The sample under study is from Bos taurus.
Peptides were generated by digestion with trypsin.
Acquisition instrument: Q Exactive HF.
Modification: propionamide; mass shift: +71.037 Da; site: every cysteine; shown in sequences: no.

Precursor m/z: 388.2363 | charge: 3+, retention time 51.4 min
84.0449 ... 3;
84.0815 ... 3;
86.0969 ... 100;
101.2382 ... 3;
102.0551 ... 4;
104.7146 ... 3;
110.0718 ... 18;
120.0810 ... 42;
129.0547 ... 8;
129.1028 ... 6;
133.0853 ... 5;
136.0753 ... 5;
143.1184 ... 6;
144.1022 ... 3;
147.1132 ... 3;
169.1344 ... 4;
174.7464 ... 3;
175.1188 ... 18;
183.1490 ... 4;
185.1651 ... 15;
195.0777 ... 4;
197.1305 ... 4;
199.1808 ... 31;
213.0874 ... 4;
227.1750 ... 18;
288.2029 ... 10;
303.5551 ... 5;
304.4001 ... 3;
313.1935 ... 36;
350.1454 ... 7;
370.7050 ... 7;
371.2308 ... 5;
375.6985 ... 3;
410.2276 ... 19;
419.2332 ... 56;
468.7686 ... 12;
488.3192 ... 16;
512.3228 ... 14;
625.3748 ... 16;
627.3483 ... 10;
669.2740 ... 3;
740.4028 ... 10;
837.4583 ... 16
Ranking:
- LLVPDHVITR: 0.98
Modifications: none; Calculated mass: 1161.6870 Da; Mass error: +0.1 ppm; Share of listed intensity explained: 69%; Cleavages seen: 6 of 9; Organism: Bos taurus; Specificity: one end was not made by the enzyme; Stretches of unproven order: V7-T9
Peak identities: 86.0969: imm(L/I) | 110.0718: imm(H) | 169.1344: internal-VP-CO | 175.1188: y1 | 197.1305: internal-VP | 199.1808: a2 | 213.0874: internal-PD | 227.1750: b2 | 313.1935: y5²⁺ | 350.1454: internal-PDH | 370.7050: y6²⁺ | 410.2276: y7-H2O²⁺ | 419.2332: y7²⁺ | 468.7686: y8²⁺ | 488.3192: y4 | 625.3748: y5 | 740.4028: y6 | 837.4583: y7